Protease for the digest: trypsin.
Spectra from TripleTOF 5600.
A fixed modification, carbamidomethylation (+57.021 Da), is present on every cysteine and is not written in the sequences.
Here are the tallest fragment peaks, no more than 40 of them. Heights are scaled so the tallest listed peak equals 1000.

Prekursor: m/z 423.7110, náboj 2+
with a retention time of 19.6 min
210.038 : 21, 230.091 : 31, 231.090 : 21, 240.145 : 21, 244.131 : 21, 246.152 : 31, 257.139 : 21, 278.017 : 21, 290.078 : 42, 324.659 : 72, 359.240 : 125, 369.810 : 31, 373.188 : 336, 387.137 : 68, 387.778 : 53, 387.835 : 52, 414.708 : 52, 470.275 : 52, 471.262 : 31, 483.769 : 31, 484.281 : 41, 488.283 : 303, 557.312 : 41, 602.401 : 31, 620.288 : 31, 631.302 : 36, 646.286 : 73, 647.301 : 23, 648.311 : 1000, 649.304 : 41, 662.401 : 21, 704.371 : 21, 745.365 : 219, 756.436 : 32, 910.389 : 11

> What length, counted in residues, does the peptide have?
It has 7 residues.

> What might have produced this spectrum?
1. TPCEIAR | 99%

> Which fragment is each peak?
648.311: y5
373.188: y6^2
488.283: y4
745.365: y6
359.240: y3
324.659: y5^2
414.708: parent-H2O^2
470.275: y4-H2O
290.078: internal CE
246.152: y2
471.262: y4-NH3

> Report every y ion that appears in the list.
y2, y3, y4, y5 and y6.

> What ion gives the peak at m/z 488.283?
m/z 488.283 is assigned as y4, that is, the last 4 residues (EIAR), charge 1+.